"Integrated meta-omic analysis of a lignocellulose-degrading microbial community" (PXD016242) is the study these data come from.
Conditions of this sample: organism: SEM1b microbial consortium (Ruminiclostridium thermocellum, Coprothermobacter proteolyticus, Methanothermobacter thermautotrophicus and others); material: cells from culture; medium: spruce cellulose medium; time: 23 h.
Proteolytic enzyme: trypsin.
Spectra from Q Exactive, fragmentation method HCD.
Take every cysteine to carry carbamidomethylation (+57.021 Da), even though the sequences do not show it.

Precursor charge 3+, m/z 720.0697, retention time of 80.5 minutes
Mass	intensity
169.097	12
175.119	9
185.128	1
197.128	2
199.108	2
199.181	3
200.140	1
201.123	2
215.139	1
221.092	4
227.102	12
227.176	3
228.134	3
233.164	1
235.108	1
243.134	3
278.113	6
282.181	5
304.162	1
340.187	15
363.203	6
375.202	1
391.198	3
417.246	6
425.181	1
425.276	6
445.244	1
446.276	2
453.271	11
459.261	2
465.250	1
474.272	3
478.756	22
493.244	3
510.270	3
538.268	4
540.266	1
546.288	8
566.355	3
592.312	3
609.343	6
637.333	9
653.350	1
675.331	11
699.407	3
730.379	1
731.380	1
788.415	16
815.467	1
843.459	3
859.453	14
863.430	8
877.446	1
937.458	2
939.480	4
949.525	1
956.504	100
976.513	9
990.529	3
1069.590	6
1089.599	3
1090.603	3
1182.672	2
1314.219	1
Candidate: YGGIFVPELLIPALEELER
Assignment confidence: secure
Could also be: none in contention
Elemental formula: C102H160N22O29 | Calculated mass: 2157.1722 Da | Precursor mass error: +7.0 ppm | Taxon: Methanothermobacter thermautotrophicus | Observed mass: 2157.187 Da | Residues whose order the peaks leave open: Y1-G2, P7-E8
Annotated peaks: 169.097: internal-PA | 175.119: y1 | 185.128: internal-AL | 197.128: internal-VP | 199.108: internal-PE-CO | 199.181: internal-LL-CO | 215.139: internal-EL-CO | 221.092: b2 | 227.102: internal-PE | 227.176: internal-LL | 228.134: internal-GGI | 243.134: internal-EL | 278.113: b3 | 282.181: internal-IPA | 304.162: y2 | 340.187: internal-PEL | 363.203: a4 | 375.202: internal-GGIF | 391.198: b4 | 417.246: y3 | 453.271: internal-PELL | 478.756: y8++ | 510.270: a5 | 538.268: b5 | 540.266: internal-PALEE | 546.288: y4 | 566.355: internal-PELLI | 609.343: a6 | 637.333: b6 | 653.350: internal-PALEEL | 675.331: y5 | 788.415: y6 | 859.453: y7 | 863.430: b8 | 939.480: y8-NH3 | 956.504: y8 | 976.513: b9 | 1069.590: y9 | 1089.599: b10 | 1090.603: b10 13C | 1182.672: y10